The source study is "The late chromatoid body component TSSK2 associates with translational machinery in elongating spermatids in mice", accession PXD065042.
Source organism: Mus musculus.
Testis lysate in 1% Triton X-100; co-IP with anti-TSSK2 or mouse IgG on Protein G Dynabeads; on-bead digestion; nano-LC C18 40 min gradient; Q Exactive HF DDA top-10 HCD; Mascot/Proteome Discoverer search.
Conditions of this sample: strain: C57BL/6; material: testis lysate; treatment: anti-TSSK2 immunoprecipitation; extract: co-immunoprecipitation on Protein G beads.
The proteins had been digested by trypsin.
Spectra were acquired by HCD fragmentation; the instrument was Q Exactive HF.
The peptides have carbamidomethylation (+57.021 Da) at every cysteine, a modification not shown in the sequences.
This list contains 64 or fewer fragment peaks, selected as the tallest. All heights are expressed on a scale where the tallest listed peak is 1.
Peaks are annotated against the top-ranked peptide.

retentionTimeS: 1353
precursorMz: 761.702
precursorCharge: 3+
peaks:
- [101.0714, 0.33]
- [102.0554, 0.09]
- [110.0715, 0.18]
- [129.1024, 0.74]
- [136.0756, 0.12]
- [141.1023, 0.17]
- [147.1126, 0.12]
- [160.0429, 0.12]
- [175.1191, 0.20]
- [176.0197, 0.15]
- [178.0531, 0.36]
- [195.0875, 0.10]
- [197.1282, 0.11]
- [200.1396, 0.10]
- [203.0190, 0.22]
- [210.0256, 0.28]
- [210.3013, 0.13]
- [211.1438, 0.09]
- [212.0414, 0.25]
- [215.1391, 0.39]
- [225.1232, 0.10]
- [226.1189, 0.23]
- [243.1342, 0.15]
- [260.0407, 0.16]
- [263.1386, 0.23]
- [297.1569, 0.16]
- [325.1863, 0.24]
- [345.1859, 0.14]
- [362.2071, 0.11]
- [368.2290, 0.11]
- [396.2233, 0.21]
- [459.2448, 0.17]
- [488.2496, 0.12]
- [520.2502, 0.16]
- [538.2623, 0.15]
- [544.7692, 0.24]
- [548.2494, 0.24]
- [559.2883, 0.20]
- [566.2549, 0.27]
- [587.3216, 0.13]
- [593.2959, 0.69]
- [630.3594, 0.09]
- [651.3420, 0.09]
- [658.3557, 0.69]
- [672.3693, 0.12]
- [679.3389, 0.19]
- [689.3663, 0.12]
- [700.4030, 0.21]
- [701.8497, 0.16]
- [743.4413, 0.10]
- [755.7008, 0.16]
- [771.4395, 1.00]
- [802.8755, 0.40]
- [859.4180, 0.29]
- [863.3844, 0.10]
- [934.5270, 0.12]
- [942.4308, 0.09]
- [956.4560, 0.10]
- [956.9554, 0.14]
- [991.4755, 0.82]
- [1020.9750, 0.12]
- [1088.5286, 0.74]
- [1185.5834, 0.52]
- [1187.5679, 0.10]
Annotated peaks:
101.07 Q immonium
102.06 a1
110.07 H immonium
175.12 y1
215.14 a2
225.12 b2-H2O
243.13 b2
345.19 y6++
459.24 y8++
538.26 a5
548.25 b5-H2O
566.25 b5
651.34 a6
679.34 b6
689.37 y6
701.85 y12++
755.70 p-H2O+++
802.88 y14++
859.42 y15++
863.38 b8-H2O
956.46 y17++
956.96 y17++ isotope
1020.98 y18++
Putative IDs:
#1 ELEGHISDLQEDLDSERAAR (90%)
Theoretical neutral mass: 2282.0775 Da
Share of listed intensity explained: 29%
Cleavages seen: 8 of 19
From protein: Myosin-11 (Myh11, O08638)
Observed mass: 2282.084 Da
Order not fixed by the main ion series: E1-L2, G4-H5, S7-D8, L9-D12, L13-D14, S15-A19